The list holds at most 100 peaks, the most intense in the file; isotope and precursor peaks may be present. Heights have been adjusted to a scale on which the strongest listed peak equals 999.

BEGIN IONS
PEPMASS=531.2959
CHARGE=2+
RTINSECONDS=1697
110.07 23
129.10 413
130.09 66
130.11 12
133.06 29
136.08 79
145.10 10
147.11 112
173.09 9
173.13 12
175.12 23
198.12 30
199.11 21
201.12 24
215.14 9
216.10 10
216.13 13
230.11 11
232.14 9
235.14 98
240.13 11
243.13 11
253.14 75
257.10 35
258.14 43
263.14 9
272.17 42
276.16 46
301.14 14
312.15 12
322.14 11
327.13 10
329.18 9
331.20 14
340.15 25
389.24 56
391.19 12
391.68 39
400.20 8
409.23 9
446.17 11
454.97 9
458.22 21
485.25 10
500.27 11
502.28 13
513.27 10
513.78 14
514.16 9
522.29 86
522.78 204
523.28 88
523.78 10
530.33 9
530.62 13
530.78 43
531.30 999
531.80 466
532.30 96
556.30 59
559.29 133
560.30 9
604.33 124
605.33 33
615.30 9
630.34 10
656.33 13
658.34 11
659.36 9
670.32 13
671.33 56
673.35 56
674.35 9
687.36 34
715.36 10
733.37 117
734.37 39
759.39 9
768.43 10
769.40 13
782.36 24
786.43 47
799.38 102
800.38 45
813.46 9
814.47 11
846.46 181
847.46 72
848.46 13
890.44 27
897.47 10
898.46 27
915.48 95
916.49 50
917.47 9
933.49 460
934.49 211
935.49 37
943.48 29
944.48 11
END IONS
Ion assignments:
- y1 +K, 147.11
- y2 +E, 276.16
- y3 +L, 389.24
- y5 +SQ, 604.33
- y6 +E, 733.37
- y7 +L, 846.46
- y8 +S, 933.49
- b2 +KS, 216.13
- b6, 673.35
- b7 +L, 786.43
- b8 +E, 915.48
- y1-H2O, 129.10
- y1-NH3, 130.09
- y2-H2O, 258.14
- y4-NH3, 500.27
- y6-H2O, 715.36
- b2-H2O, 198.12
- b2-NH3, 199.11
- b6-NH3, 656.33
- b7-H2O, 768.43
- b8-H2O, 897.47
- prec-H2O^2, 522.29
- prec-NH3^2, 522.78
- prec^2, 531.30
- int SL-CO, 173.13
- int SL, 201.12
- int LE-CO, 215.14
- int SQ, 216.10
- int LE, 243.13
- int SQL, 329.18
- y1-H2O M+1, 130.11
- prec-NH3^2 M+1, 523.28
- prec-NH3^2 M+2, 523.78
- prec^2 M+1, 531.80
- y5 M+1, 605.33
- b6 M+1, 674.35
- y6 M+1, 734.37
- y7 M+1, 847.46
- y7 M+2, 848.46
- b8 M+1, 916.49
- y8 M+1, 934.49
- y8 M+2, 935.49
Possible identities: {"KSLESQLEK": 0.99}
Molecular formula: C45H80N12O17 | Calculated mass: 1060.5764 Da | Precursor error: +0.8 ppm | Explained intensity: 74% | Organism: Homo sapiens | Precursor neutral mass: 1060.577 Da | Order taken from the database: S5-Q6

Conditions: Taxonomy: Homo sapiens. The spectra were recorded with HCD fragmentation.